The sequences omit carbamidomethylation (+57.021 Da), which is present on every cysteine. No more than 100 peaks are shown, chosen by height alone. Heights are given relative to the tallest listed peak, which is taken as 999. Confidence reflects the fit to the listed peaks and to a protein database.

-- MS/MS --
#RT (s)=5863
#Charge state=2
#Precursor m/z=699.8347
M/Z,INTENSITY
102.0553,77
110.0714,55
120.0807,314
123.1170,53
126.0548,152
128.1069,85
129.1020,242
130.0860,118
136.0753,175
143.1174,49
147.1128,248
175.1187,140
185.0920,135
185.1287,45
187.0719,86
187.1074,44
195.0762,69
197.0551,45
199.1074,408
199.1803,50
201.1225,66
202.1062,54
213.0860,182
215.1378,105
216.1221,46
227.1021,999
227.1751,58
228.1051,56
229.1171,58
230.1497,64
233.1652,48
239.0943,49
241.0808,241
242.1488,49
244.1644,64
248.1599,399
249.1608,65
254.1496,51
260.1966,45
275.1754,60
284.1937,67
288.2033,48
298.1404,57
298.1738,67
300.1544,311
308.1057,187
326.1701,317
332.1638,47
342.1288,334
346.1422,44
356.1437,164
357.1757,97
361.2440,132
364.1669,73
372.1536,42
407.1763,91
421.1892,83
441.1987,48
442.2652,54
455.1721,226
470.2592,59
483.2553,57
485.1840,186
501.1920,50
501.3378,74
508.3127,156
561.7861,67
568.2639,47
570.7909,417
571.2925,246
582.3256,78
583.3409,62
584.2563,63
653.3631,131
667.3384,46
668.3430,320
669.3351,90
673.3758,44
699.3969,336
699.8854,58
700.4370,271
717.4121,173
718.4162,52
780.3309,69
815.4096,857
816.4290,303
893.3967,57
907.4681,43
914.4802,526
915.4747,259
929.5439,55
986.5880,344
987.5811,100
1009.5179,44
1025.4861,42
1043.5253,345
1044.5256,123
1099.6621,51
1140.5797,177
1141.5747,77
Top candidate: [+42.0106]-TDPEVFCFITK [very high, 99%]
Molecular formula: C64H95N13O20S
Precursor mass error: +0.8 ppm
Bonds covered: 9 of 10
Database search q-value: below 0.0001
Protein match: Zinc finger CCCH-type antiviral protein 1 (Zc3hav1, Q3UPF5)
Position in protein: 2-12
Organism: Mus musculus
Order taken from the database: T1-D2
Annotation: {"815.4096": "y6", "914.4802": "y7", "570.7909": "y9^2+", "248.1599": "y2", "1043.5253": "y8", "342.1288": "DPE internal", "668.3430": "y5", "326.1701": "PEV internal", "120.0807": "F immonium", "147.1128": "y1", "571.2925": "y9^2+ iso1", "129.1020": "y1-18", "241.0808": "b2-18", "455.1721": "FCF internal", "485.1840": "b4", "1140.5797": "y9", "356.1437": "b3", "508.3127": "y4", "361.2440": "y3", "1044.5256": "y8 iso1", "130.0860": "y1-17", "407.1763": "VFC internal", "421.1892": "CFI internal", "102.0553": "E immonium", "1141.5747": "y9 iso1", "561.7861": "y9-18^2+", "249.1608": "y2 iso1", "230.1497": "y2-18", "584.2563": "b5", "441.1987": "DPEV internal"}
Further peaks fit a co-eluting peptide: ADLLGIVSELQLK (2+, m/z 699.91): b2 187.0719, y2 260.1966, b3 300.1544, b5 470.2592, y4 501.3378, b6 583.3409, y6 717.4121, y9 986.5880

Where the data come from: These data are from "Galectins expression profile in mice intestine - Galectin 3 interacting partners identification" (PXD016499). Source organism: Mus musculus. Conditions of this sample: strain: C57BL/6; material: jejunum enterocytes. The protein sample was treated with trypsin for digestion. The fragments were produced by HCD.